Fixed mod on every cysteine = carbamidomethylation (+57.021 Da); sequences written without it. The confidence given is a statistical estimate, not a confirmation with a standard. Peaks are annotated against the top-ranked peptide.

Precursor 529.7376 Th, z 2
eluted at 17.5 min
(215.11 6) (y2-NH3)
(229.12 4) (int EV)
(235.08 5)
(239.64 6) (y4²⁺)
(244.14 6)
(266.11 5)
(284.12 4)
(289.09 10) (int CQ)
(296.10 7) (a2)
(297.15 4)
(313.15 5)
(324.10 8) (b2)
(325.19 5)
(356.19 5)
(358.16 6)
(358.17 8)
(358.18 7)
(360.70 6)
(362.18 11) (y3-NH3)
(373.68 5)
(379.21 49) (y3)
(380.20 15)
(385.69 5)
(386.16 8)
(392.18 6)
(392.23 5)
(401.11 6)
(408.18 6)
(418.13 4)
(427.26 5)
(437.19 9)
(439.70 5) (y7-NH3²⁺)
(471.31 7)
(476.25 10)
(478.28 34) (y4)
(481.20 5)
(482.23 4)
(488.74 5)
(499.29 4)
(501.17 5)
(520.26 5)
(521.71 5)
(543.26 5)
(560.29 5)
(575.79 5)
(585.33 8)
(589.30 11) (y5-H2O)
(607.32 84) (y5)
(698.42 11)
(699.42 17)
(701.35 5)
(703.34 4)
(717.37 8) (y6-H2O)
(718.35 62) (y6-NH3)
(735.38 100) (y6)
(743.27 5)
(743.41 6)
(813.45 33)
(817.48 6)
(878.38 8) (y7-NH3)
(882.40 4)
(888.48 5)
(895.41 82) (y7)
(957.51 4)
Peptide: YCQEVFGR, 99%
Elemental formula: C46H67N13O14S
Monoisotopic mass: 1057.4651 Da
Cleavages seen: 5 of 7
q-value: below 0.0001
Measured neutral mass: 1057.461 Da

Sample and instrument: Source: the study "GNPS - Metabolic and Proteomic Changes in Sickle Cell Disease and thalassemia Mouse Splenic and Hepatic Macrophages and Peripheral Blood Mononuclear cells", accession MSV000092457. The sample analysed here came from Mus musculus. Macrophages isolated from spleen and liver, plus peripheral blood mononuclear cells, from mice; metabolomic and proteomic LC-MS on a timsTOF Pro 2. Experimental condition: material: spleen macrophages; health: beta-thalassemia; genotype: Hbbth3/+ (heterozygous beta1/beta2 globin deletion). Digestion protease: trypsin. Measured on timsTOF Pro 2.